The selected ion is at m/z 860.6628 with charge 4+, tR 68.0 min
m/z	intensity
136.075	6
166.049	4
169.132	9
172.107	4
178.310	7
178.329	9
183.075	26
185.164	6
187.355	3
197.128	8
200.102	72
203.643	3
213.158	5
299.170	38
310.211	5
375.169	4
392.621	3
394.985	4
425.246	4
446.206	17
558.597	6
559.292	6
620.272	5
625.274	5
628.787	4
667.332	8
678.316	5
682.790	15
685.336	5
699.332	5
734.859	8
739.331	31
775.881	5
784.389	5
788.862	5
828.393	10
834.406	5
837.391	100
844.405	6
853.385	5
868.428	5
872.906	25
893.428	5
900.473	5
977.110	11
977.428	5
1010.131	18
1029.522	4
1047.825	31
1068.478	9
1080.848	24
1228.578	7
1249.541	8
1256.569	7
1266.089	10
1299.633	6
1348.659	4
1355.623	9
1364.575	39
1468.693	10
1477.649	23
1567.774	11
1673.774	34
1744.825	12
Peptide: AQVIVM[+15.9949]NHPGQIGNGYAPVLDC[+125.0477]H[+15.9949]TAHIAC[+125.0477]K
Posterior probability: 65%
Other candidates: AQVIVMNH[+15.9949]PGQIGNGYAPVLDC[+125.0477]H[+15.9949]TAHIAC[+125.0477]K, 15%
The fragments leave the site open.
Observed mass: 3438.622 Da
Fragment assignments (best match): 136.075 = imm(Y), 169.132 = int PV-CO, 172.107 = a2, 183.075 = b2-NH3, 185.164 = int VI-CO, 197.128 = int PV, 200.102 = b2, 213.158 = int VI, 299.170 = b3, 310.211 = int PVL, 375.169 = y2, 446.206 = y3, 558.597 = y13^3, 559.292 = y4, 625.274 = y9^2, 682.790 = y10^2, 739.331 = y11^2, 788.862 = y12^2, 828.393 = y13-H2O^2, 837.391 = y13^2, 844.405 = y22^3, 868.428 = y7, 872.906 = y14^2, 977.110 = y25^3, 1010.131 = y26^3, 1029.522 = b20-H2O^2, 1047.825 = y27^3, 1068.478 = y18^2, 1080.848 = y28^3, 1249.541 = y9, 1266.089 = y22^2, 1364.575 = y10, 1477.649 = y11, 1673.774 = y13, 1744.825 = y14

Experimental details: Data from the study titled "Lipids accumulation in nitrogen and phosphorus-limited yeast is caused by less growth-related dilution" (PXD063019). Species listed for the study: Yarrowia lipolytica and Rhodotorula toruloides. Sample details: strain: IFO0880; material: cells; method: label-free data-dependent acquisition, Orbitrap Fusion Lumos. Digestion enzyme: trypsin. Fragmentation mode: HCD.